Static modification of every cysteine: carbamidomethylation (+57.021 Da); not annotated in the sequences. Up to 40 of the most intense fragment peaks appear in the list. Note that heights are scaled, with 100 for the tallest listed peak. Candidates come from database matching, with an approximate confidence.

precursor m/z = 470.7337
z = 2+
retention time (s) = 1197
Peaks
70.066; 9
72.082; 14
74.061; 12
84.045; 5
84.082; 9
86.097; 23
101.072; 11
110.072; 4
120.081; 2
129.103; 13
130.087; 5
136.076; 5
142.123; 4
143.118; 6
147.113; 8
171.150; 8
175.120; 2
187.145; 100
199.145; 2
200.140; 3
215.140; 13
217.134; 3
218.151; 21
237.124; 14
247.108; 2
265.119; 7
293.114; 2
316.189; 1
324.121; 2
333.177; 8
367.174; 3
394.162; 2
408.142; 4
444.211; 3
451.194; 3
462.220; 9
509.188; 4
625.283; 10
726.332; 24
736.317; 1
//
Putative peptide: TLTYEDAK
Posterior probability: 0.99
Modifications: none | Bonds covered: 6 of 7 | Precursor neutral mass: 939.453 Da
Annotation:
- y1 +K, 147.113
- y2 +A, 218.151
- y3 +D, 333.177
- y4 +E, 462.220
- y5 +Y, 625.283
- y6 +T, 726.332
- b2 +TL, 215.140
- b3 +T, 316.189
- y1-H2O, 129.103
- y1-NH3, 130.087
- y2-H2O, 200.140
- y4-H2O, 444.211
- a1, 74.061
- a2, 187.145
- int TY-CO, 237.124
- int TY-H2O, 247.108
- int TY, 265.119
- int YE, 293.114
- int TYE, 394.162
- int YED, 408.142
- int TYED, 509.188
- imm E-H2O, 84.045
- imm K-NH3, 84.082
- imm L/I, 86.097
- imm Y, 136.076

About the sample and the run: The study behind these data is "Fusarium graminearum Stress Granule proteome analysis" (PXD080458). The sample was prepared from Fusarium graminearum. Recorded for this sample: extract: stress granule-enriched fraction. The protein sample was treated with trypsin for digestion. Instrument: Q Exactive.